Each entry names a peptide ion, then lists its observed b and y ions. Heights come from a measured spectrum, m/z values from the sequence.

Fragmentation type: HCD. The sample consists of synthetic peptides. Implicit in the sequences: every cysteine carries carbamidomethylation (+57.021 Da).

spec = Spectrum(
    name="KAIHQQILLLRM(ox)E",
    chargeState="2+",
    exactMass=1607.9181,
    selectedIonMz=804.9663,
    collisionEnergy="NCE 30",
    mz_array=[200.1394,295.0958,313.2234,450.2823,451.1969,564.2810,578.3409,648.8583,657.9221,677.3651,705.4003,706.3995,740.9189,790.4492,819.4835,903.5332,932.5676,1031.5918,1045.6517,1158.7357,1159.6504,1296.7092],
    intensity_array=[0.11,0.06,0.33,0.83,0.33,0.28,0.33,1.00,0.44,0.28,0.39,0.28,0.39,0.33,0.33,0.28,0.22,0.44,0.22,0.22,0.61,0.22],
    annotation=["b2","y2","b3","b4","y3","y4","b5","y10(2+)","b11(2+)","y5","y11(2+)","b6","y12(2+)","y6","b7","y7","b8","y8","b9","b10","y9","y10"]
)

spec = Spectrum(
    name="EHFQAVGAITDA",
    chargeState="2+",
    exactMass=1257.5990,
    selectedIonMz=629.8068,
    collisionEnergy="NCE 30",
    mz_array=[205.0819,267.1088,306.1296,385.1850,414.1772,419.2137,420.7036,527.7695,542.2358,585.2829,613.2729,712.3413,769.3628,840.3999,953.4839,1054.5316],
    intensity_array=[0.36,0.09,0.45,0.07,0.08,0.07,0.16,0.12,0.08,0.04,0.26,0.38,0.28,1.00,0.34,0.06],
    annotation=["y2","b2","y3","b7(2+)","b3","y4","b8(2+)","b10(2+)","b4","b11(2+)","b5","b6","b7","b8","b9","b10"]
)

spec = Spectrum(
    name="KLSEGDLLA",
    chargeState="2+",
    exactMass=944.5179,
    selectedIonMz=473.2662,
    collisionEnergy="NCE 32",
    mz_array=[203.1390,242.1863,315.6583,329.2183,458.2609,515.2824,630.3093,743.3934,856.4775],
    intensity_array=[0.16,0.03,0.01,0.02,0.03,0.04,0.56,1.00,0.10],
    annotation=["y2","b2","b6(2+)","b3","b4","b5","b6","b7","b8"]
)

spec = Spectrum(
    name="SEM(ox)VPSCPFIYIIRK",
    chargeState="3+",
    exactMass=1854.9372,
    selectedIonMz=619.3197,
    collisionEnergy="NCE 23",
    mz_array=[217.0819,364.1173,463.1857,525.3289,605.3443,648.8603,692.4454,697.3867,746.9209,805.5294,820.4386,1049.6506],
    intensity_array=[0.08,0.18,0.11,0.02,0.02,0.03,0.03,1.00,0.21,0.01,0.22,0.02],
    annotation=["b2","b3","b4","y8(2+)","y9(2+)","y10(2+)","y5","y11(2+)","y12(2+)","y6","y13(2+)","y8"]
)

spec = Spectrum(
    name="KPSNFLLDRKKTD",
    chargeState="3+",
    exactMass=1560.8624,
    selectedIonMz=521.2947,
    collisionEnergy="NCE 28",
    mz_array=[235.0925,324.1954,600.3484,664.3959,668.8646,717.3910],
    intensity_array=[0.08,0.15,0.15,0.08,0.15,1.00],
    annotation=["y2","y5(2+)","b10(2+)","b11(2+)","y11(2+)","y12(2+)"]
)

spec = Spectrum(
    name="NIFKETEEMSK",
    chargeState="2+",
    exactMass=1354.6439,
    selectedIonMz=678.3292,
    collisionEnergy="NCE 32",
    mz_array=[147.1128,228.1343,234.1448,365.1853,375.2027,491.2315,494.2279,564.7657,621.3077,632.3402,724.3182,733.3879,853.3608,981.4557,991.4731,1128.5242,1209.5457],
    intensity_array=[0.29,0.85,0.43,0.21,0.22,0.12,0.12,0.52,0.11,0.11,0.28,0.05,0.66,0.56,0.10,1.00,0.07],
    annotation=["y1","b2","y2","y3","b3","y8(2+)","y4","y9(2+)","y10(2+)","b5","y6","b6","y7","y8","b8","y9","b10"]
)

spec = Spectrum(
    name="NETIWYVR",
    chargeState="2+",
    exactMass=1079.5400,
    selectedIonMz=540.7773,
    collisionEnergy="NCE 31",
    mz_array=[175.1190,244.0928,274.1874,312.1686,345.1405,368.7107,437.2507,623.3300,736.4141,837.4617,966.5043],
    intensity_array=[0.15,0.42,0.10,0.02,0.13,0.02,0.32,1.00,0.50,0.88,0.04],
    annotation=["y1","b2","y2","y4(2+)","b3","y5(2+)","y3","y4","y5","y6","y7"]
)

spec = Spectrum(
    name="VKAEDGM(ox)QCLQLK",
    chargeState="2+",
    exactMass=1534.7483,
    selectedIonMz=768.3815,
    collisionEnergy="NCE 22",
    mz_array=[147.1128,228.1707,260.1969,299.2078,388.2554,428.2504,501.3395,543.2773,574.7574,600.2988,638.7867,654.7997,661.3702,695.3287,718.8472,747.3342,789.4287,875.3928,936.4641,993.4856,1035.4233,1108.5126,1148.5074,1237.5552,1276.5660,1308.5923,1389.6501],
    intensity_array=[0.18,0.58,0.30,0.13,0.17,0.17,0.09,1.00,0.03,0.02,0.18,0.21,0.13,0.19,0.42,0.10,0.13,0.07,0.05,0.86,0.05,0.27,0.13,0.21,0.23,0.81,0.15],
    annotation=["y1","b2","y2","b3","y3","b4","y4","b5","b10(2+)","b6","b11(2+)","y11(2+)","y5","b12(2+)","y12(2+)","b7","y6","b8","y7","y8","b9","y9","b10","y10","b11","y11","b12"]
)

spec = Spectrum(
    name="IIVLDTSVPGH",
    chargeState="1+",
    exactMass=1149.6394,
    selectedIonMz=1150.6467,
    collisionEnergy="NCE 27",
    mz_array=[156.0768,213.0982,227.1754,310.1510,326.2438,409.2194,439.3279,496.2514,554.3548,597.2991,655.4025,712.3260,742.4345,825.4101,841.5029,924.4785],
    intensity_array=[0.14,0.04,0.06,1.00,0.12,0.11,0.05,0.05,0.09,0.13,0.11,0.04,0.11,0.04,0.10,0.03],
    annotation=["y1","y2","b2","y3","b3","y4","b4","y5","b5","y6","b6","y7","b7","y8","b8","y9"]
)

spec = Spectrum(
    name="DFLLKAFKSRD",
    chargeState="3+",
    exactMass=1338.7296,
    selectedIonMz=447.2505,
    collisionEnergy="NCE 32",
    mz_array=[134.0448,253.1401,263.1026,290.1459,326.6743,362.1928,376.1867,377.1779,426.2403,482.7823,505.2729,539.3244,612.8586,652.3413,688.4028,723.3784,851.4734,964.5574],
    intensity_array=[0.03,0.01,0.29,0.01,0.03,0.09,0.04,0.25,0.74,0.80,0.20,1.00,0.19,0.29,0.02,0.65,0.20,0.03],
    annotation=["y1","y4(2+)","b2","y2","y5(2+)","y6(2+)","b3","y3","y7(2+)","y8(2+)","y4","y9(2+)","y10(2+)","y5","b6","y6","y7","y8"]
)

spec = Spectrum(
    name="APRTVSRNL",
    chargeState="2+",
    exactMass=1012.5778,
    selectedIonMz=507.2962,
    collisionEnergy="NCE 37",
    mz_array=[169.0972,246.1448,325.1983,384.7274,402.2459,423.2512,426.2459,441.7488,471.7776,489.2780,525.3143,588.3464,612.3464,689.3940],
    intensity_array=[0.12,0.06,0.19,0.69,0.06,0.06,0.06,0.50,0.19,0.25,0.31,0.31,0.25,1.00],
    annotation=["b2","y2","b3","b7(2+)","y3","y7(2+)","b4","b8(2+)","y8(2+)","y4","b5","y5","b6","y6"]
)